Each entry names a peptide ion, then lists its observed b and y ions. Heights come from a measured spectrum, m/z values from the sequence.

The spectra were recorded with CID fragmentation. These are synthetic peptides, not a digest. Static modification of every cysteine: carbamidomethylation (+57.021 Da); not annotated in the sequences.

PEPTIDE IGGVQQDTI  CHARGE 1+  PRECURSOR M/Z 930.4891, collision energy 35
    (327.203, 0.060) b4
    (455.261, 0.220) b5
    (476.235, 0.110) y4
    (583.320, 0.270) b6
    (604.294, 0.270) y5
    (698.347, 1.000) b7
    (703.362, 0.030) y6
    (760.384, 0.080) y7
    (799.394, 0.720) b8
    (817.405, 0.140) y8

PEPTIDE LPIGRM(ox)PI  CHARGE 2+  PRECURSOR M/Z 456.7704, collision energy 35
    (211.144, 0.180) b2
    (324.228, 0.080) b3
    (351.702, 0.080) y6 2+
    (376.190, 0.030) y3
    (381.250, 0.010) b4
    (391.223, 0.020) b7 2+
    (400.228, 1.000) y7 2+
    (537.351, 0.030) b5
    (589.313, 0.240) y5
    (702.397, 0.320) y6
    (799.449, 0.030) y7

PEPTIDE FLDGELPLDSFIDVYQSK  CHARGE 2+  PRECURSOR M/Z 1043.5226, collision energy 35
    (362.203, 0.010) y3
    (376.187, 0.020) b3
    (433.208, 0.020) b4
    (525.267, 0.080) y4
    (562.251, 0.050) b5
    (624.335, 0.060) y5
    (657.832, 0.060) y11 2+
    (675.335, 0.130) b6
    (706.359, 0.050) y12 2+
    (739.362, 0.110) y6
    (762.901, 0.030) y13 2+
    (772.388, 0.020) b7
    (852.446, 0.080) y7
    (855.933, 0.030) y15 2+
    (885.472, 0.050) b8
    (913.446, 0.050) y16 2+
    (969.988, 0.030) y17 2+
    (999.515, 0.100) y8
    (1000.499, 0.130) b9
    (1086.547, 0.120) y9
    (1087.531, 0.060) b10
    (1201.573, 0.100) y10
    (1234.599, 0.080) b11
    (1314.658, 0.030) y11
    (1347.683, 0.060) b12
    (1411.710, 1.000) y12
    (1462.710, 0.040) b13
    (1524.794, 0.120) y13
    (1561.778, 0.060) b14
    (1710.859, 0.010) y15
    (1724.842, 0.020) b15
    (1825.885, 0.010) y16
    (1852.900, 0.010) b16